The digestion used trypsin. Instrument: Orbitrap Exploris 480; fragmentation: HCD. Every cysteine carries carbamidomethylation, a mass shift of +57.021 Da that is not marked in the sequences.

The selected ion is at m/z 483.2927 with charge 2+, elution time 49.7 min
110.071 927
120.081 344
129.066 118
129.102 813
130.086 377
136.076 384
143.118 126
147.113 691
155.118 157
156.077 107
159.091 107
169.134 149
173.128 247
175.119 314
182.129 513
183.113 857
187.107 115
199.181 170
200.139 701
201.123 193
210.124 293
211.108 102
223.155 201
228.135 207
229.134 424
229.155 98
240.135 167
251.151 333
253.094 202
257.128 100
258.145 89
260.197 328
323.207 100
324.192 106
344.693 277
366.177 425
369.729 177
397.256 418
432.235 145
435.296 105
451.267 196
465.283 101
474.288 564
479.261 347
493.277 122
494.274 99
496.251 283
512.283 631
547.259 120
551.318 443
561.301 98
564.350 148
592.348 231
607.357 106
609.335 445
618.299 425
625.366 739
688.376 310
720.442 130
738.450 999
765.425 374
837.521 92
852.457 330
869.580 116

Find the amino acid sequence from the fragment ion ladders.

Precursor m/z = 483.2927, charge = 2+, neutral mass = 964.571 Da.

y series (read from the C-terminus; start 19.018, water plus a proton):
y1 147.113: +128.095 = K
y2 260.197: +113.084 = L/I
y3 397.256: +137.059 = H
y4 512.283: +115.027 = D
y5 625.366: +113.083 = L/I
y6 738.450: +113.084 = L/I
y7 837.521: +99.071 = V
Between the last y ion and the whole peptide (MH+): 128.06 = Q

The peptide QVLLDHLK is the match, with a theoretical mass of 964.571 Da. Note that the steps do not separate L from I.

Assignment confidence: high, 99%
Peak identities: [(110.071, "H immonium"), (129.102, "y1-H2O"), (130.086, "y1-NH3"), (147.113, "y1"), (200.139, "a2"), (210.124, "b2-H2O"), (211.108, "b2-NH3"), (223.155, "internal HL-CO"), (228.135, "b2"), (251.151, "internal HL"), (253.094, "internal DH"), (260.197, "y2"), (323.207, "b3-H2O"), (324.192, "b3-NH3"), (344.693, "b6-H2O^2+"), (366.177, "internal LDH"), (369.729, "y6^2+"), (397.256, "y3"), (474.288, "precursor-H2O^2+"), (479.261, "internal LLDH"), (494.274, "y4-H2O"), (512.283, "y4"), (551.318, "b5-H2O"), (607.357, "y5-H2O"), (625.366, "y5"), (688.376, "b6-H2O"), (720.442, "y6-H2O"), (738.450, "y6"), (837.521, "y7")]